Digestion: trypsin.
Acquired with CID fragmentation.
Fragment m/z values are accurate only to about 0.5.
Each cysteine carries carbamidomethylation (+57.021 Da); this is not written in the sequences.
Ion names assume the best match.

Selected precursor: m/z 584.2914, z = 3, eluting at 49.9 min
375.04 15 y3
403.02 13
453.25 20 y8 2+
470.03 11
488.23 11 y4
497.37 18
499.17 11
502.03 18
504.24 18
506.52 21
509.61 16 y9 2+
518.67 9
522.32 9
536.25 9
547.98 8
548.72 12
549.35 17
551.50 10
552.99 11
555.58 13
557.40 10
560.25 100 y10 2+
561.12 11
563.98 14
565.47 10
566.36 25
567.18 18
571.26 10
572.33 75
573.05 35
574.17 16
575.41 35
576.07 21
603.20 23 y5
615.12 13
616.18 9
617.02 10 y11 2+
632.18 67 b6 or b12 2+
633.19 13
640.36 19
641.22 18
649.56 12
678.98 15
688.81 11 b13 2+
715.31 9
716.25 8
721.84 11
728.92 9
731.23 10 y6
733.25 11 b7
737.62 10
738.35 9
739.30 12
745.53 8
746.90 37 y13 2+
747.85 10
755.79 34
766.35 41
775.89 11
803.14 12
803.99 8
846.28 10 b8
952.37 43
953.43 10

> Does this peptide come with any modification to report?
None.

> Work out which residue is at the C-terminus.
Lysine, i.e. K.

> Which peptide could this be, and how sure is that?
SGNPYITLSSQDINNK (confidence 99%)

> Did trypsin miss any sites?
Zero.

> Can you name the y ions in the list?
y3, y4, y5, y6, y8, y9, y10, y11 and y13.

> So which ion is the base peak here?
Ion y10 2+ is the peak at m/z 560.25: the last 10 residues (TLSSQDINNK), charge 2+.

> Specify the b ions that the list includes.
b7, b8 and b13.